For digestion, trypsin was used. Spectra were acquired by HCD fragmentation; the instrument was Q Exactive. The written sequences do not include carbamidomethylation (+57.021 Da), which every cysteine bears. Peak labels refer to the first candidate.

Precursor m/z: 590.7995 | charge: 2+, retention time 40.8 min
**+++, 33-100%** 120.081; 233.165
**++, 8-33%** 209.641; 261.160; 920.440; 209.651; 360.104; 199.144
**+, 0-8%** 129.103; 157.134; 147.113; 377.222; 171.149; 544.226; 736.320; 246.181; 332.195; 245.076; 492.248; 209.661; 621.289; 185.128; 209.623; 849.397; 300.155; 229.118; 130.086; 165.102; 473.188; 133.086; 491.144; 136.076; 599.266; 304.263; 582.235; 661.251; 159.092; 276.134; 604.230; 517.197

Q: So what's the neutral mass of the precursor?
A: 1179.584 Da, i.e. (m/z − 1.00728) × 2.

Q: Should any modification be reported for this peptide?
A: Nope.

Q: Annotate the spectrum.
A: y1 +K (147.113) | y2 +V (246.181) | y3 +M (377.222) | y4 +D (492.248) | y5 +E (621.289) | y6 +D (736.320) | y7 +L (849.397) | y8 +A (920.440) | b2 +FI (261.160) | b3 +A (332.195) | y1-H2O (129.103) | y1-NH3 (130.086) | a2 (233.165) | int IA-CO (157.134) | int IA (185.128) | int LD (229.118) | int DE (245.076) | int ALD (300.155) | int DED (360.104) | int LDED (473.188) | int DEDM (491.144) | immonium F (120.081)

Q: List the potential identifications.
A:
* FIALDEDMVK (99%)